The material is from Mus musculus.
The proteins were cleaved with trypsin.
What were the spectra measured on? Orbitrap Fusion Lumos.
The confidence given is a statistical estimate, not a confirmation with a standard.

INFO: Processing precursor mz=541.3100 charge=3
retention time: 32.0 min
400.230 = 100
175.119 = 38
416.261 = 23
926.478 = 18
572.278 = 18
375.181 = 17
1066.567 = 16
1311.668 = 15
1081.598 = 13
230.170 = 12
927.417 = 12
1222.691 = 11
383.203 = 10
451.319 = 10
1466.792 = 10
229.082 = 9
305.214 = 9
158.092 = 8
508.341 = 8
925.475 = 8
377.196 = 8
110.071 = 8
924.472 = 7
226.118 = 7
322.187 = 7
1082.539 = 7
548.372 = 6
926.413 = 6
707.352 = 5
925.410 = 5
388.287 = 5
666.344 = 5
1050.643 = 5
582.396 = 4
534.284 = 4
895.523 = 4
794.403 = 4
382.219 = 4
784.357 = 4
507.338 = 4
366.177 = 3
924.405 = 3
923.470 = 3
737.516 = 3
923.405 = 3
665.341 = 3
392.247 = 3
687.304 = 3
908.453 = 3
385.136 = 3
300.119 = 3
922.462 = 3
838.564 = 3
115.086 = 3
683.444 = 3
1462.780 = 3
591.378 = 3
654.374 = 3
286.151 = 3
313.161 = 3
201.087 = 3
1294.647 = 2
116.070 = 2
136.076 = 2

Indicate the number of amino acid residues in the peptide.
Residue count: 9.

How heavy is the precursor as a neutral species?
Mass (neutral) 1620.908 Da, computed as (m/z − 1.00728) × 3.

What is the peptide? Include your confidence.
(tmtpro)-K(tmtpro)TPN(deam)GDPQR
Match probability: 99%

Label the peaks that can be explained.
- 158.092: y1-NH3
- 175.119: y1
- 286.151: y2-NH3
- 305.214: whole tag
- 382.219: y3-H2O
- 383.203: y3-NH3
- 385.136: int PN(deam)GD
- 400.230: y3
- 572.278: y5
- 687.304: y6
- 737.516: b1
- 784.357: y7
- 838.564: b2
- 1050.643: b4
- 1222.691: b6

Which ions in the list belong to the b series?
b1, b2, b4 and b6.

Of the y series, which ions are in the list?
y1, y3, y5, y6 and y7.

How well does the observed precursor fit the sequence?
Using the theoretical m/z of 541.3100, one obtains an error of +0.1 ppm.

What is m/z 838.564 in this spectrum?
The peak at m/z 838.564 is the ion b2, which here means the first 2 residues (KT), charge 1+.